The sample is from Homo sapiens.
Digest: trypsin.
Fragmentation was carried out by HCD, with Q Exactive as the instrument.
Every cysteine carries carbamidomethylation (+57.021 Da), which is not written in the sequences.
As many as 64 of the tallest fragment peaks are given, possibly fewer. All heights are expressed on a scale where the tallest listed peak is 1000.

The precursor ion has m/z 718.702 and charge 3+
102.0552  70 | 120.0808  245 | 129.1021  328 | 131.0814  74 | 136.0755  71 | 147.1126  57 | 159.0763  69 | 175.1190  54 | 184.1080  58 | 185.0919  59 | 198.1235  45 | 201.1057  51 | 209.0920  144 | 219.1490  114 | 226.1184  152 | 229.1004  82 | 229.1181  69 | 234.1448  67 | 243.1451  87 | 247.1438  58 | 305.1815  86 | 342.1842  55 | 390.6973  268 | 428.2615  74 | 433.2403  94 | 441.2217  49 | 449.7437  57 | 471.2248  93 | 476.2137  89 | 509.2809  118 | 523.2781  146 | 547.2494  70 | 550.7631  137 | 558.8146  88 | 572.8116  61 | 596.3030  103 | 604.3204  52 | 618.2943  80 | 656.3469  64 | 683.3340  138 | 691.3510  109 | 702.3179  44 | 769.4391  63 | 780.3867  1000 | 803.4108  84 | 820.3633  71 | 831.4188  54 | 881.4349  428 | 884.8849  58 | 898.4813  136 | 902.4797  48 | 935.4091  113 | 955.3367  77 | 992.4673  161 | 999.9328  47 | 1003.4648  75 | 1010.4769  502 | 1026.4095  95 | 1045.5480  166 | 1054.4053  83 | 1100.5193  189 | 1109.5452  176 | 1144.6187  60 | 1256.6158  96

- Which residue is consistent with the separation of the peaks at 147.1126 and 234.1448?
  The interval measures 87.0322 and matches serine (S), residue mass 87.0320.

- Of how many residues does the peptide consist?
  The peptide is 19 residues long.

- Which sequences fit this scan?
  {"NKGKPMLEFVETPSYQASK": "almost certain"}

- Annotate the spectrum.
  102.06 Imm-E | 120.08 Imm-F | 129.10 y1-H2O | 131.08 internal AS-CO | 136.08 Imm-Y | 147.11 y1 | 159.08 internal AS | 185.09 internal PS | 201.11 internal PM-CO | 219.15 internal FV-CO | 226.12 b2-NH3 | 229.10 internal PM | 229.12 internal VE | 234.14 y2 | 243.15 b2 | 247.14 internal FV | 305.18 y3 | 342.18 internal PML | 390.70 y7²⁺ | 428.26 b4 | 433.24 y4 | 441.22 y8²⁺ | 449.74 b8²⁺ | 471.22 internal PMLE | 476.21 internal PSYQ | 523.28 b9²⁺ | 547.25 internal PSYQA | 572.81 b10²⁺ | 596.30 y5 | 618.29 internal PMLEF | 683.33 y6 | 769.44 b7 | 780.39 y7 | 881.43 y8 | 898.48 b8 | 992.47 y9-H2O | 1010.48 y9 | 1045.55 b9 | 1109.55 y10 | 1144.62 b10 | 1256.62 y11

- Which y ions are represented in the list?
  y1, y2, y3, y4, y5, y6, y7, y8, y9, y10 and y11.